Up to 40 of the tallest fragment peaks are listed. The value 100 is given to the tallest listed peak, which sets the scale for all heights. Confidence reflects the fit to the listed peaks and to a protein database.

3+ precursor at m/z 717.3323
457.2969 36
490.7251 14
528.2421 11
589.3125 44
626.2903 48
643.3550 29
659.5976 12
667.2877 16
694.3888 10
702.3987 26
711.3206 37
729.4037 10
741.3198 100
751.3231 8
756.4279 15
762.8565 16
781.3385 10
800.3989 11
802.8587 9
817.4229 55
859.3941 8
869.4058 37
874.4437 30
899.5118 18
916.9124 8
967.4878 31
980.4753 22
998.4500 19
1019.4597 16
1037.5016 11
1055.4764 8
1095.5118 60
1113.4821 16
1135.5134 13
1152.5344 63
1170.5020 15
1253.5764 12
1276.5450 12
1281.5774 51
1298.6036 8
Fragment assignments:
626.29,y5
741.32,y6
869.41,y7
1055.48,y8
528.24,y8^2+
1170.50,y9
667.29,y10^2+
781.34,y12^2+
589.31,b5
702.40,b6
817.42,b7
980.48,b8
1095.51,b9
1281.58,b10
762.86,b12^2+
800.40,b7-17
1253.58,a10
711.32,precursor-18^3+
Likeliest peptide: RIGFDLDYDE[Carbamidomethyl]KDSSYNR, 0.55 or RIGFDLDYD[Carbamidomethyl]EKDSSYNR, 0.15 or another sequence or form, 0.30

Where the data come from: Material from Arabidopsis thaliana was analysed. The sample: material: rosette leaf, StrepTactin affinity eluate. The proteins had been digested by trypsin. Tandem mass spectra were obtained on Q Exactive.